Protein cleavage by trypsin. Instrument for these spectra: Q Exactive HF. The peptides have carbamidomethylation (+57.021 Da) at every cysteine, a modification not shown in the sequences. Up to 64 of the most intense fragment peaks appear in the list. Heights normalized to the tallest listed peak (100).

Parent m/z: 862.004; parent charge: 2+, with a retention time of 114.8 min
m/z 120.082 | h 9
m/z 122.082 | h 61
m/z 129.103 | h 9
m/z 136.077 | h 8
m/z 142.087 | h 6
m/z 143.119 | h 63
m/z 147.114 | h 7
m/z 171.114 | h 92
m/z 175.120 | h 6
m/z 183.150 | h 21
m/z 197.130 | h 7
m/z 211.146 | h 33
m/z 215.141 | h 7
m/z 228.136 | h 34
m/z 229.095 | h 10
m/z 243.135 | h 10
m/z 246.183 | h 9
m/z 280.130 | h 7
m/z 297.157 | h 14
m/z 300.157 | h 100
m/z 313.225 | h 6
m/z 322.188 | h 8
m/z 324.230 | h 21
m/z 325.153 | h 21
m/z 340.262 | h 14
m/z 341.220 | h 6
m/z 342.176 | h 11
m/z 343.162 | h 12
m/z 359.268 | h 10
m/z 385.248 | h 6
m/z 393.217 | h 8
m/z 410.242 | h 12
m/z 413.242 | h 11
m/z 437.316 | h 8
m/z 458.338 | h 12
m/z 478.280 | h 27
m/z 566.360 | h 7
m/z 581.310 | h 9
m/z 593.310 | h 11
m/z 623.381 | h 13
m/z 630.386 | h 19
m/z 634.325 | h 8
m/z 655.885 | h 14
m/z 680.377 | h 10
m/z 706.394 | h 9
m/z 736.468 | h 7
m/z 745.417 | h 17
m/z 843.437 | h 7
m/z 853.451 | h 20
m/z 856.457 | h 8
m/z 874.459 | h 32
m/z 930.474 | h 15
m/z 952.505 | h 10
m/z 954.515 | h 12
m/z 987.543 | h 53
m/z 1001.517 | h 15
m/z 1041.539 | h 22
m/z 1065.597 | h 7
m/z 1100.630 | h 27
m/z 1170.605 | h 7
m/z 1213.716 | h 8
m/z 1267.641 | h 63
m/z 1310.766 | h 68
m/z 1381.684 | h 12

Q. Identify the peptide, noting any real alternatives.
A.
1) AVELPLILEDGDVIVK - 0.99

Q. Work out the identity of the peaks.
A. {"b3": 300.157, "b2": 171.114, "y12": 1310.766, "a2": 143.119, "y9": 987.543, "internal LP": 211.146, "y8": 874.459, "y10": 1100.630, "internal LPL": 324.230, "internal LP-CO": 183.150, "y6": 630.386, "y7": 745.417, "y12 2+": 655.885, "internal LIL": 340.262, "b6": 623.381, "y4": 458.338, "b4": 413.242, "internal EL": 243.135, "y3": 359.268, "y1-H2O": 129.103, "y2": 246.183, "internal LPLI": 437.316, "y11": 1213.716, "y1": 147.114, "internal EL-CO": 215.141, "b7": 736.468, "internal PLILE": 566.360, "a4": 385.248}